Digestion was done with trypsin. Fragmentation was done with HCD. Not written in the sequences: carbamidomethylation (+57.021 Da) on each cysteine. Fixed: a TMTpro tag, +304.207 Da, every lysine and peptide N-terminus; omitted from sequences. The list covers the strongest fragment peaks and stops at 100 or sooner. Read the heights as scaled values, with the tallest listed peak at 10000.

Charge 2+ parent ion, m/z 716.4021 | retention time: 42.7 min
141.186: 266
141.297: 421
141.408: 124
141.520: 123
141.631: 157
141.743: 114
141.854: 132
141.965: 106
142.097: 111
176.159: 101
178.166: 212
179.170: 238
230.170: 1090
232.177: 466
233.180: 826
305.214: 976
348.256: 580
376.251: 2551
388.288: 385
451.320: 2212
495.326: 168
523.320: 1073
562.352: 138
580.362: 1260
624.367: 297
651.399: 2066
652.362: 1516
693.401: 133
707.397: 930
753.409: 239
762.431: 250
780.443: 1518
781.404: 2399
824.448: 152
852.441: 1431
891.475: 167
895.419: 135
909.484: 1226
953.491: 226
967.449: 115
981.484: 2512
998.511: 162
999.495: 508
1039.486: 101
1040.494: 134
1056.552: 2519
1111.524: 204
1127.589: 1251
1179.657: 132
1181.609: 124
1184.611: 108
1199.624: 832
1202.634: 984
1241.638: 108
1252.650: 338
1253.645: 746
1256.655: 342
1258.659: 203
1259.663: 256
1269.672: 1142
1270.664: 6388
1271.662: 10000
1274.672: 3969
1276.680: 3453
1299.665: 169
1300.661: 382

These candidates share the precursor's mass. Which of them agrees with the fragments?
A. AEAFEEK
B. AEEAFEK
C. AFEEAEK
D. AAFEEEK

C fits best.

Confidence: near certain
What each peak is:
ion	m/z
intact tag	305.214
a1	348.256
b1	376.251
y1	451.320
a2	495.326
b2	523.320
y2-H2O	562.352
y2	580.362
a3	624.367
y3	651.399
b3	652.362
precursor-H2O 2+	707.397
a4	753.409
y4-H2O	762.431
y4	780.443
b4	781.404
a5	824.448
b5	852.441
y5-H2O	891.475
y5	909.484
a6	953.491
b6	981.484
y6	1056.552